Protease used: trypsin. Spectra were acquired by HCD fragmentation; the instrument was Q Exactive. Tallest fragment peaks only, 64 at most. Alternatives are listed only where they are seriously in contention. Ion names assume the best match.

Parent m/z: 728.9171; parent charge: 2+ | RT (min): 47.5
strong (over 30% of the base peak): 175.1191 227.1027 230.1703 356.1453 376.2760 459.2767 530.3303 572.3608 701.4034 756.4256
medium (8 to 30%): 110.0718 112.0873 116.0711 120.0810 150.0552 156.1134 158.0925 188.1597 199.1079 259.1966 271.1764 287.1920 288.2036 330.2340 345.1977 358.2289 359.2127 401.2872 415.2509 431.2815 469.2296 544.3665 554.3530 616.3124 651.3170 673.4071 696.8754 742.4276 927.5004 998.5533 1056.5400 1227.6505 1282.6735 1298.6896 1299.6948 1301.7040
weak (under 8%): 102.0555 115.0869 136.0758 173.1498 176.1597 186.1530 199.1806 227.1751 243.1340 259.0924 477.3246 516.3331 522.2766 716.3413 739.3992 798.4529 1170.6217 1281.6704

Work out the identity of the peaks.
175.1191: y1 +R, 288.2036: y2 +L, 401.2872: y3 +L, 530.3303: y4 +E, 756.4256: y6 +PE, 998.5533: y8 +LE, 287.1920: b1 +[+229.1629]-G, 358.2289: b2 +A, 459.2767: b3 +T, 572.3608: b4 +L, 701.4034: b5 +E, 798.4529: b6 +P, 927.5004: b7 +E, 1056.5400: b8 +E, 158.0925: y1-NH3, 271.1764: y2-NH3, 739.3992: y6-NH3, 554.3530: b4-H2O, 259.1966: a1, 330.2340: a2, 431.2815: a3, 544.3665: a4, 673.4071: a5, 199.1079: internal-EP-CO, 199.1806: internal-LL-CO, 227.1027: internal-EP, 227.1751: internal-LL, 243.1340: internal-LE, 259.0924: internal-EE, 356.1453: internal-EPE, 469.2296: internal-LEPE, 102.0555: imm. E, 112.0873: imm. R-NH3, 230.1703: intact tag

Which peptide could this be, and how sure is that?
[+229.1629]-GATLEPEELLR
Confidence: 99%

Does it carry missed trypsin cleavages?
Zero.

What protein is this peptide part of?
Tapasin-related protein (Tapbpl, Q8VD31), residues 257 to 267.

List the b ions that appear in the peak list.
b1, b2, b3, b4, b5, b6, b7 and b8.